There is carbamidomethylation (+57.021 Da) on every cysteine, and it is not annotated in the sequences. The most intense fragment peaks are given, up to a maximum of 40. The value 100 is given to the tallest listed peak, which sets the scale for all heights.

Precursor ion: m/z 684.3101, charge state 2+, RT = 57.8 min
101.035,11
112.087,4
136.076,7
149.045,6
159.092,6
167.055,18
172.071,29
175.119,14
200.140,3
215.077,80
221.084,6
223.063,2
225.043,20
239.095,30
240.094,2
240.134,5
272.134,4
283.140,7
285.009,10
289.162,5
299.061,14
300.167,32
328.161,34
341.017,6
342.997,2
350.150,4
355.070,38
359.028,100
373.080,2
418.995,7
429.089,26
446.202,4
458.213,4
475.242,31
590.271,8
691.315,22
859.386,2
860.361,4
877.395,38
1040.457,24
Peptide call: (carb)-GNLYWTDWNR
Confidence in the match: 99%
Calculated monoisotopic mass: 1366.6054 Da
Mass error: +0.1 ppm
Backbone bonds with an ion: 9 of 9
Order taken from the database: none
Marked peaks: b1 at 101.035, immonium R-NH3 at 112.087, immonium Y at 136.076, immonium W at 159.092, y1 at 175.119, b2 at 215.077, y2-NH3 at 272.134, y2 at 289.162, a3 at 300.167, b3 at 328.161, int. YW at 350.150, y3-NH3 at 458.213, y3 at 475.242, y4 at 590.271, y5 at 691.315, y6-H2O at 859.386, y6-NH3 at 860.361, y6 at 877.395, y7 at 1040.457

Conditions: Origin (species): Homo sapiens. Recorded for this sample: material: lung tissue; clinical group: lung squamous cell carcinoma tumor; method: label-free LC-MS/MS, Q Exactive, basic reversed-phase fractionation; fraction: bRPLC fraction 11. Cleavage enzyme: trypsin. Peptide fragmentation: HCD.